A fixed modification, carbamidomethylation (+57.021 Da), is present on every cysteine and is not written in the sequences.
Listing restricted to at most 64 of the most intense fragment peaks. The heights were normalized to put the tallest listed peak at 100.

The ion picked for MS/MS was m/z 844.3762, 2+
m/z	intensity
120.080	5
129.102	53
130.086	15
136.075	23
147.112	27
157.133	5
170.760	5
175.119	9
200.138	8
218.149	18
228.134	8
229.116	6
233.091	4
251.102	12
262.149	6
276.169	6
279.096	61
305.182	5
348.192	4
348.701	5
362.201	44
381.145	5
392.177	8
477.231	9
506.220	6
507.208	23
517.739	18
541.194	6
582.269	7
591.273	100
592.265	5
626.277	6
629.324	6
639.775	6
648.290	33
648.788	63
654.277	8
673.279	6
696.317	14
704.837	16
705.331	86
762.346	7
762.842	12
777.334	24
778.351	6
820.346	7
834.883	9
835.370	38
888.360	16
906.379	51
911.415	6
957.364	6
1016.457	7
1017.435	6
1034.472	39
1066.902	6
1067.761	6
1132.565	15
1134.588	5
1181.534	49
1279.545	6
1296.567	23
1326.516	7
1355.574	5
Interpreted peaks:
147.112: y1
218.149: y2
305.182: y3
362.201: y4
477.231: y5
591.273: y6
648.290: y7
777.334: y8
906.379: y9
1034.472: y10
517.739: y10^2
1181.534: y11
1296.567: y12
648.788: y12^2
705.331: y13^2
762.842: y14^2
279.096: b2
392.177: b3
507.208: b4
654.277: b5
911.415: b7
129.102: y1-H2O
130.086: y1-NH3
200.138: y2-H2O
888.360: y9-H2O
1016.457: y10-H2O
1017.435: y10-NH3
582.269: y11-H2O^2
1279.545: y12-NH3
639.775: y12-H2O^2
696.317: y13-H2O^2
251.102: a2
626.277: a5
835.370: precursor-H2O^2
229.116: internal DL
276.169: internal FK
120.080: Imm-F
136.075: Imm-Y
Top candidate: YDLN[+0.9840]FKEEGNDGSAK
ID confidence: 0.99
Precursor mass error: +0.3 ppm; Intensity explained: 85%; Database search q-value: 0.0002; From protein: phosphopyruvate hydratase (AXG93_1783s1050, A0A176VF03); Taxon: Marchantia polymorpha; Precursor neutral mass: 1686.738 Da

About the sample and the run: Sample organism: Marchantia polymorpha. Conditions of this sample: run type: fraction series; material: thallus with rhizoids; pooled conditions: Tak-1, Tak-2, Mpfer-1, Mpmri-1; extract: strong cation exchange fractionation; fraction: SCX fraction 5. The protein sample was treated with trypsin for digestion. Spectra from Q Exactive Plus, fragmentation method HCD.